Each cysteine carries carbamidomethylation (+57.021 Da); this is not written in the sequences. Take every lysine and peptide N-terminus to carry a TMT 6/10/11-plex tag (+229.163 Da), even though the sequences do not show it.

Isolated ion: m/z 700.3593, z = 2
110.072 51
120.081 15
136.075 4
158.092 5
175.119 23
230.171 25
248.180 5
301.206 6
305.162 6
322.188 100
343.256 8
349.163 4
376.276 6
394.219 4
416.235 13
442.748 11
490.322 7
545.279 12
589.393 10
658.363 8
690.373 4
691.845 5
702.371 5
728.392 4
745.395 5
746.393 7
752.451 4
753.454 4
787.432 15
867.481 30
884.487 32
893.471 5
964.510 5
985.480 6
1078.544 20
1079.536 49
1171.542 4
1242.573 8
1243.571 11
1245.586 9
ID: ADEISFADFR, 99%
Modified residues: only the fixed ones
Elemental formula: C60[13C]4H95N14[15N]O20
Calculated monoisotopic mass: 1398.6982 Da
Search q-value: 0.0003
Protein match: Rab3 GTPase-activating protein catalytic subunit (Rab3gap1, F1LP59)
Neutral mass: 1398.704 Da
Order not shown by the fragments: F6-D8
What each peak is:
imm(F) 120.08
y1-NH3 158.09
y1 175.12
cleaved tag 230.17
b1 301.21
y2-NH3 305.16
y2 322.19
b2 416.24
b3 545.28
b4 658.36
prec-NH3(2+) 691.85
b5 745.40

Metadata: The origin of the sample is Rattus norvegicus. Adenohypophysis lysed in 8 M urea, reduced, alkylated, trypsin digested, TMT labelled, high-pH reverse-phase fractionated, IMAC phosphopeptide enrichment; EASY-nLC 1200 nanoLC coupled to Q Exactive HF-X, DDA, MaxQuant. Recorded for this sample: material: adenohypophysis; multiplexed conditions: negative control and GnRH (gonadorelin) treated. The peptides come from proteins digested with trypsin. Fragmentation was carried out by HCD.